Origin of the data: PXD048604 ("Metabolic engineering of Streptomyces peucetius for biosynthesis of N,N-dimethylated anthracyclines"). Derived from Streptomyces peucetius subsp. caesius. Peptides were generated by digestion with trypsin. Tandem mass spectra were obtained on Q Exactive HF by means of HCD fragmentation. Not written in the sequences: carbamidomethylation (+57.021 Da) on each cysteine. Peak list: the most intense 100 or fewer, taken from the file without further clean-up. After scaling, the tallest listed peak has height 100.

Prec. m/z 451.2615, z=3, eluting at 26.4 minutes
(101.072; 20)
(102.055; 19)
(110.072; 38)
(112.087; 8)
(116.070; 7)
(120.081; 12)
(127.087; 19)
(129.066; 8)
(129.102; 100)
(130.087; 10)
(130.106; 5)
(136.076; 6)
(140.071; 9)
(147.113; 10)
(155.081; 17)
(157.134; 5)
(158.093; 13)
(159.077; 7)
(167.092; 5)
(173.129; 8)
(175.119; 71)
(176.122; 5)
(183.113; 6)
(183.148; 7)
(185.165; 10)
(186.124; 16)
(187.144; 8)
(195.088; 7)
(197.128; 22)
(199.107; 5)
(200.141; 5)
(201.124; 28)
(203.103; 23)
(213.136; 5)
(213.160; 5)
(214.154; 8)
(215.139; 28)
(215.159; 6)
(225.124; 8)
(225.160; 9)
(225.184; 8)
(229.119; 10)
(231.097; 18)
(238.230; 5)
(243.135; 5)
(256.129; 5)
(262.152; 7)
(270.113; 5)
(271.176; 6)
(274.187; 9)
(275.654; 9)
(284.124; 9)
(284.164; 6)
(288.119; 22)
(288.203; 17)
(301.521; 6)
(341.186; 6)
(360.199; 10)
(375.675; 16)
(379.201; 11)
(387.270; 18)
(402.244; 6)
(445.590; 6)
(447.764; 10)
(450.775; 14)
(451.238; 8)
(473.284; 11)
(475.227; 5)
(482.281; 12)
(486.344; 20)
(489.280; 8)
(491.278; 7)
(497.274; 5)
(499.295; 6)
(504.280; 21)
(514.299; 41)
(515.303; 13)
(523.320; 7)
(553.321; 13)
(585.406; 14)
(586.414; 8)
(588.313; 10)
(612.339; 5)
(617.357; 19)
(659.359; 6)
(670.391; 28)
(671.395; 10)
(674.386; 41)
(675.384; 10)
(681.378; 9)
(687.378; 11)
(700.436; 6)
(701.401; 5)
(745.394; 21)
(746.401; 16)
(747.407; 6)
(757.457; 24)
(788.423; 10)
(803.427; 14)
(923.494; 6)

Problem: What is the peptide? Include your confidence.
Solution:
1. KEISHGDVVVIR | 99%

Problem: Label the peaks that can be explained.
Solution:
ion	m/z
y1	175.12
Imm-H	110.07
y7	757.46
y4	486.34
Imm-E	102.06
y3	387.27
y2	288.20
b7-NH3^2	375.68
y5	585.41
y1-NH3	158.09
y9-H2O^2	482.28
y8^2	447.76
Imm-R-NH3	112.09
y5 13C	586.41
y9^2	491.28
y2-NH3	271.18
precursor-NH3^3	445.59
y6	700.44
y11^2	612.34
y1 13C	176.12
Likely also present: GPEITEVR, charge 2, m/z 450.74; its peaks: b2 155.08, y2 274.19, b3 284.12, y4 504.28, y5 617.36, y6 746.40